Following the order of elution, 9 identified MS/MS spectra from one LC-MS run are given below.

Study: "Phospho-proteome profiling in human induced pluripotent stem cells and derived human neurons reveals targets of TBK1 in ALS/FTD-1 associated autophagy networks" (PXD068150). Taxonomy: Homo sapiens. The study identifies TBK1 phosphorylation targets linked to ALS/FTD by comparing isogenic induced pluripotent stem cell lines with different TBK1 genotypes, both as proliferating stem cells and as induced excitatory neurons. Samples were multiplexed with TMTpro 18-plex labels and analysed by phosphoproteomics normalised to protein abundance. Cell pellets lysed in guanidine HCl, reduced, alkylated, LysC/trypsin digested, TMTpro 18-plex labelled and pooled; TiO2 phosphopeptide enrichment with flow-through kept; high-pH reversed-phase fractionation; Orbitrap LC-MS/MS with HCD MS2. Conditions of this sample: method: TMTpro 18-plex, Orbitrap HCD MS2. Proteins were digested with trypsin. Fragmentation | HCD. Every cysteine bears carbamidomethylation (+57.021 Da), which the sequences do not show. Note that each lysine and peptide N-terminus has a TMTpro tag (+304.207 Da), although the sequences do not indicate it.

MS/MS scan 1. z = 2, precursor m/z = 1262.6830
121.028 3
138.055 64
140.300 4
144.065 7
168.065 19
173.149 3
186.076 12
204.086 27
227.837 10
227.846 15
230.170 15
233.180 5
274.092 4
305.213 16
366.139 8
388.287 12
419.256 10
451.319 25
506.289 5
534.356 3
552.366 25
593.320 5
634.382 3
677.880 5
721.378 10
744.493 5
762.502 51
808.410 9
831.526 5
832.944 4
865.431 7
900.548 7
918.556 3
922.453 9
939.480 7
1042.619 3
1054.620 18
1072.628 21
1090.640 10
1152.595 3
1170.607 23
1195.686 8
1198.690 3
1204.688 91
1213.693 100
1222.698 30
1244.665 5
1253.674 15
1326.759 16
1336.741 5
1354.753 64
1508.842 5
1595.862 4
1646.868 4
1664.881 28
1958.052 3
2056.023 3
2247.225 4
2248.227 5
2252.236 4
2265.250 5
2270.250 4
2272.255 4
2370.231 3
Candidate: NSSQSGGKPGSS(ph)PITK, very strong
Mass error: -0.0 ppm
Source protein: Mediator of RNA polymerase II transcription subunit 1 (MED1, Q15648)
Assigned peaks: 305.213 intact tag, 419.256 b1, 451.319 y1, 506.289 b2, 534.356 y2-H2O, 552.366 y2, 593.320 b3, 634.382 int(SGGK), 677.880 b8++, 721.378 b4, 744.493 y4-H2O, 762.502 y4, 808.410 b5, 831.526 y5-H3PO4, 832.944 b12-H3PO4++, 865.431 b6, 918.556 y6-H3PO4, 922.453 b7, 1072.628 y8-H3PO4, 1152.595 y8-H2O, 1170.607 y8, 1213.693 p-H3PO4++, 1253.674 p-H2O++, 1326.759 a8, 1336.741 b8-H2O, 1354.753 b8, 1595.862 b11, 1664.881 b12-H3PO4, 2056.023 b15-H2O

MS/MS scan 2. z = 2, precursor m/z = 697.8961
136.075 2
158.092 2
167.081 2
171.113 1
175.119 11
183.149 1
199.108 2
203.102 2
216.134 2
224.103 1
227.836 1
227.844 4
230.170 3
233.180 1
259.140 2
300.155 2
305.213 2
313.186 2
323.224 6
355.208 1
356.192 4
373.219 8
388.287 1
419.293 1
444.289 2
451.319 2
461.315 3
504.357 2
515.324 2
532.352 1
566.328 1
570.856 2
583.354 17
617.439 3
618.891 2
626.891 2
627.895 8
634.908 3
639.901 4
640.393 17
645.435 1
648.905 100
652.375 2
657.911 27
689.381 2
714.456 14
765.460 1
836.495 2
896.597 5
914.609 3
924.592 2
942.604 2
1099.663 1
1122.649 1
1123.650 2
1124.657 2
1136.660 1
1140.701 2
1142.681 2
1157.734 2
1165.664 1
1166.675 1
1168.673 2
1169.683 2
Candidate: RALS(ph)PLPTR, very strong
Mass error: +0.6 ppm
Source protein: Pleckstrin homology-like domain family B member 1 (PHLDB1, Q86UU1)
Assigned peaks: 158.092 y1-NH3, 171.113 int(PT-CO), 175.119 y1, 199.108 int(PT), 259.140 y2-NH3, 305.213 intact tag, 355.208 y3-H2O, 356.192 y3-NH3, 373.219 y3, 461.315 b1, 504.357 a2, 515.324 b2-NH3, 532.352 b2, 566.328 y5-NH3, 583.354 y5, 617.439 a3, 645.435 b3, 648.905 p-H3PO4++, 652.375 y6-H3PO4, 689.381 p-NH3++, 714.456 b4-H3PO4, 765.460 y7-H3PO4, 836.495 y8-H3PO4, 924.592 b6-H3PO4

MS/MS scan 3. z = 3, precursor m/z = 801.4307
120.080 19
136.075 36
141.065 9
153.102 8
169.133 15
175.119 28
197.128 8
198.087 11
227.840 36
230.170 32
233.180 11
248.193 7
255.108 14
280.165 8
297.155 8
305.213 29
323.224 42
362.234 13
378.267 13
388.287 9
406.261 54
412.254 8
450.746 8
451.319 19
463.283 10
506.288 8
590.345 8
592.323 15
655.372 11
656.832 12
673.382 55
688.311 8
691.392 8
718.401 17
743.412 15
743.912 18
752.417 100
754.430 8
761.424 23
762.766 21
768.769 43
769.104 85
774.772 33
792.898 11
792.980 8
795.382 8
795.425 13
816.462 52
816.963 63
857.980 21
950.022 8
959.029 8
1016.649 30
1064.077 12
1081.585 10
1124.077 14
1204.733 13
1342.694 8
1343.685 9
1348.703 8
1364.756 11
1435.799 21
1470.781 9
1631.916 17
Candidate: TPST(ph)PVACSTPAQLKR, very strong
Mass error: +0.7 ppm
Source protein: ATPase family AAA domain-containing protein 2 (ATAD2, Q6PL18)
Assigned peaks: 175.119 y1, 297.155 int(PAQ), 305.213 intact tag, 378.267 a1, 406.261 b1, 590.345 b3, 673.382 b4-H3PO4, 718.401 y10++, 768.769 p-H3PO4+++, 769.104 p-H3PO4+++ isotope, 795.425 p-H2O+++, 816.462 y12++, 816.963 y12++ isotope, 857.980 y13-H3PO4++, 950.022 y15-H3PO4++, 1016.649 y6, 1204.733 y8, 1364.756 y9, 1435.799 y10, 1631.916 y12

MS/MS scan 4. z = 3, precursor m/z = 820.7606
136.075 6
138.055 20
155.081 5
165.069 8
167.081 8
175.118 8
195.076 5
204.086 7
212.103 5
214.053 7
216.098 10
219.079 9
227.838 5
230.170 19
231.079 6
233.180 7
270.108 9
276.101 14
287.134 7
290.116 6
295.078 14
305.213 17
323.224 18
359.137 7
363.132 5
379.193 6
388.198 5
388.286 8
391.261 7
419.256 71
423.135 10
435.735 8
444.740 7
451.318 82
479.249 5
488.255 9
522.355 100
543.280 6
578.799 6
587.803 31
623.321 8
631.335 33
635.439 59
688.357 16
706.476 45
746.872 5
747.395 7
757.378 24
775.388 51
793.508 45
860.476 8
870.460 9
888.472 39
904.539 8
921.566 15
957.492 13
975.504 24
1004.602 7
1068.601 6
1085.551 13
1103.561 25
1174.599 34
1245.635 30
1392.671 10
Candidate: NPDGSLSQAAM(ox)M(ox)QSALAK, very strong
Mass error: -1.9 ppm
Source protein: ATP-dependent RNA helicase DHX8 (DHX8, Q14562)
Assigned peaks: 216.098 int(SQ), 219.079 int(AM(ox)), 270.108 int(PDG), 276.101 int(M(ox)Q), 287.134 int(SQA), 290.116 int(AAM(ox)), 295.078 int(M(ox)M(ox)), 305.213 intact tag, 363.132 int(M(ox)QS), 391.261 a1, 419.256 b1, 423.135 int(M(ox)M(ox)Q), 451.318 y1, 522.355 y2, 631.335 b3, 635.439 y3, 688.357 b4, 706.476 y4, 747.395 a5, 757.378 b5-H2O, 775.388 b5, 793.508 y5, 860.476 a6, 870.460 b6-H2O, 888.472 b6, 904.539 y6-NH3, 921.566 y6, 957.492 b7-H2O, 975.504 b7, 1004.602 y7-CH4SO, 1068.601 y7, 1085.551 b8-H2O, 1103.561 b8, 1174.599 b9, 1245.635 b10, 1392.671 b11

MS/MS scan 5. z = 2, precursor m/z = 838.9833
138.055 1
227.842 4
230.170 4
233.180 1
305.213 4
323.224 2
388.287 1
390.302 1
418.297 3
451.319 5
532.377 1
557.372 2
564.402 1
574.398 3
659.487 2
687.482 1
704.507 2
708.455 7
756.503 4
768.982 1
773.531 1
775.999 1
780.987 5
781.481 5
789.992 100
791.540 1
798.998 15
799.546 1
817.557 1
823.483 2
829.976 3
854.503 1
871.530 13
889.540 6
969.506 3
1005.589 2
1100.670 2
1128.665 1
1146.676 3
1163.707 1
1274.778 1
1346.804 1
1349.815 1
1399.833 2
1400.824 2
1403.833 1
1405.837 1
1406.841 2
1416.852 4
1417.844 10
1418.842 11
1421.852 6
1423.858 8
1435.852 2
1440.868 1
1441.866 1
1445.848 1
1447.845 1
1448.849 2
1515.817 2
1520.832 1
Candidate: IRLS(ph)DGSLK, very strong
Mass error: +0.1 ppm
Source protein: General transcription factor 3C polypeptide 2 (GTF3C2, Q8WUA4)
Assigned peaks: 305.213 intact tag, 390.302 a1, 418.297 b1, 451.319 y1, 557.372 b2-NH3, 564.402 y2, 574.398 b2, 659.487 a3, 687.482 b3, 708.455 y4, 756.503 b4-H3PO4, 789.992 p-H3PO4++, 823.483 y5, 829.976 p-H2O++, 871.530 b5-H3PO4, 969.506 b5, 1005.589 y7-H3PO4, 1128.665 b8-H3PO4

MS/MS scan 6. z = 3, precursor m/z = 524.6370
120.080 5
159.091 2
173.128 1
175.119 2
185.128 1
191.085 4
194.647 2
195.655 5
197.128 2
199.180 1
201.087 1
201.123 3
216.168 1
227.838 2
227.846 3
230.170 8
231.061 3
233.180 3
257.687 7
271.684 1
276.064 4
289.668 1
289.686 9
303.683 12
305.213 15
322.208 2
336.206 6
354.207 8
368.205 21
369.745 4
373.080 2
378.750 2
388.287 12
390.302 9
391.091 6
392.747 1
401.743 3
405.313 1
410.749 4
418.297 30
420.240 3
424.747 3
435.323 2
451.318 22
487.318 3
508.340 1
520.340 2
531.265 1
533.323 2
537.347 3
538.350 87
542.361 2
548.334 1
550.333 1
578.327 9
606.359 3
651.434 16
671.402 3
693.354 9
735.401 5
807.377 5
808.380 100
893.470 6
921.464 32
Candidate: ICDDLISK, very strong
Mass error: +0.4 ppm
Source protein: Transforming acidic coiled-coil-containing protein 3 (TACC3, Q9Y6A5)
Assigned peaks: 173.128 int(IS-CO), 201.123 int(IS), 231.061 int(DD), 276.064 int(CD), 305.213 intact tag, 390.302 a1, 391.091 int(CDD), 418.297 b1, 451.318 y1, 520.340 y2-H2O, 538.350 y2, 550.333 a2, 578.327 b2, 651.434 y3, 693.354 b3, 808.380 b4, 893.470 a5, 921.464 b5

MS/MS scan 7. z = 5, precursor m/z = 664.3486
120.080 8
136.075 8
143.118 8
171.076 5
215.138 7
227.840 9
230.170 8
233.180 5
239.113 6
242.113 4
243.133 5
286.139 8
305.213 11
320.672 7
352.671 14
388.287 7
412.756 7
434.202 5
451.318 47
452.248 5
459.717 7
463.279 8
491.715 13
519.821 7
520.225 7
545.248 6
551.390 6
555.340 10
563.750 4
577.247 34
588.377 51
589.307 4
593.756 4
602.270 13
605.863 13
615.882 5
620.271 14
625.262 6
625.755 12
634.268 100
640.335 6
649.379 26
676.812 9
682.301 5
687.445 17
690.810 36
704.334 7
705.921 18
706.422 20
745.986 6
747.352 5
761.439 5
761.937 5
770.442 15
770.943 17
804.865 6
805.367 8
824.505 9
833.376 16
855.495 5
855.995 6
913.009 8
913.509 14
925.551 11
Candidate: M(ox)HDYDGNNLLDGLELSTAITHVHK, very strong
Mass error: +1.8 ppm
Source protein: Multiple coagulation factor deficiency protein 2 (MCFD2, Q8NI22)
Assigned peaks: 136.075 immonium Y, 215.138 int(IT), 239.113 int(TH), 243.133 int(LE), 286.139 int(LDG), 305.213 intact tag, 352.671 b3++, 412.756 y4++, 434.202 b4++, 451.318 y1, 452.248 b1, 463.279 y5++, 491.715 b5++, 519.821 y6++, 520.225 b6++, 555.340 y7++, 577.247 b7++, 588.377 y2, 589.307 b2, 605.863 y8++, 625.262 b8-H2O++, 625.755 b8-NH3++, 634.268 b8++, 640.335 b3-CH4SO, 649.379 y9++, 682.301 b9-NH3++, 687.445 y3, 690.810 b9++, 704.334 b3, 705.921 y10++, 706.422 y10++ isotope, 747.352 b10++, 761.439 y11-H2O++, 761.937 y11-H2O++ isotope, 770.442 y11++, 770.943 y11++ isotope, 804.865 b11++, 805.367 b11++ isotope, 824.505 y4, 833.376 b12++, 855.495 y13++, 855.995 y13++ isotope, 913.009 y14++, 913.509 y14++ isotope, 925.551 y5

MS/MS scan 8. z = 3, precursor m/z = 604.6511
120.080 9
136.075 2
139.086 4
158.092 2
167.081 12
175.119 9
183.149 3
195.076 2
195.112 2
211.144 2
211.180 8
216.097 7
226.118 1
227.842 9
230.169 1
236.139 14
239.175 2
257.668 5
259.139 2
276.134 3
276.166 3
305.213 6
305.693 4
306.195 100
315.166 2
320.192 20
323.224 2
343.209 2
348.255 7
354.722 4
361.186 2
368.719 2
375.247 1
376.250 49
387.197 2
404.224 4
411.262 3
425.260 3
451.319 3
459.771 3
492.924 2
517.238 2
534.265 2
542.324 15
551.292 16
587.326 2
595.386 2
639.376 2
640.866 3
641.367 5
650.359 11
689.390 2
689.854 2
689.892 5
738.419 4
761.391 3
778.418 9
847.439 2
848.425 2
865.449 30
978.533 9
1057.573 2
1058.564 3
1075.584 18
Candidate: APS(ph)PPLSQVFQTR, very strong
Mass error: +0.6 ppm
Source protein: Eukaryotic translation initiation factor 4E transporter (EIF4ENIF1, Q9NRA8)
Assigned peaks: 120.080 immonium F, 158.092 y1-NH3, 175.119 y1, 183.149 int(PL-CO), 195.112 int(PP), 211.144 int(PL), 216.097 int(SQ), 259.139 y2-NH3, 276.134 int(FQ), 276.166 y2, 305.213 intact tag, 315.166 int(SQV), 348.255 a1, 376.250 b1, 387.197 y3-NH3, 404.224 y3, 534.265 y4-NH3, 542.324 b3-H3PO4, 551.292 y4, 639.376 b4-H3PO4, 650.359 y5, 761.391 y6-NH3, 778.418 y6, 847.439 y7-H2O, 848.425 y7-NH3, 865.449 y7, 978.533 y8, 1057.573 y9-H2O, 1058.564 y9-NH3, 1075.584 y9

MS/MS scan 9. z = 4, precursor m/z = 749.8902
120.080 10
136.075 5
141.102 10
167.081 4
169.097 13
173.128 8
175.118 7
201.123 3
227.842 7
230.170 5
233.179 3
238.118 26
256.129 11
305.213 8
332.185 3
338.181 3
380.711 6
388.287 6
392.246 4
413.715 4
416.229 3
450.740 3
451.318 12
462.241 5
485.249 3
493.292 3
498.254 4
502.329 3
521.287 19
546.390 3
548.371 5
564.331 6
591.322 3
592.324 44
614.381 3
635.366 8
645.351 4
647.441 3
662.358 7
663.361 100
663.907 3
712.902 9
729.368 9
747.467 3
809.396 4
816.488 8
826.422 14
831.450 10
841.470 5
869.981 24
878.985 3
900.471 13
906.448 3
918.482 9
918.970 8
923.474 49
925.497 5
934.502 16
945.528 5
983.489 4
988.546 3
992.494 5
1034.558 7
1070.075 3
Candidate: SEAAPASLEGGSLKS(ph)PPPFFYR, very strong
Mass error: -0.8 ppm
Source protein: Protein phosphatase Slingshot homolog 1 (SSH1, Q8WYL5)
Assigned peaks: 120.080 immonium F, 136.075 immonium Y, 141.102 int(AP-CO), 169.097 int(AP), 173.128 int(SL-CO), 175.118 y1, 201.123 int(SL), 238.118 int(PAS-H2O), 256.129 int(PAS), 305.213 intact tag, 338.181 y2, 392.246 b1, 413.715 y6++, 462.241 y7++, 485.249 y3, 493.292 a2, 498.254 int(PASLE), 521.287 b2, 546.390 int(LK), 564.331 a3, 592.324 b3, 635.366 a4, 645.351 b4-H2O, 663.361 b4, 712.902 y9-H3PO4++, 729.368 y5, 809.396 y6-NH3, 826.422 y6, 831.450 b6, 841.470 y12-H3PO4++, 869.981 y13-H3PO4++, 900.471 b7-H2O, 906.448 y7-NH3, 918.482 b7, 918.970 y13++, 923.474 y7, 934.502 y14-H3PO4++, 945.528 b14-NH3++, 983.489 y14++, 988.546 b15-H3PO4++, 992.494 y8-H3PO4, 1034.558 y16-H3PO4++, 1070.075 y17-H3PO4++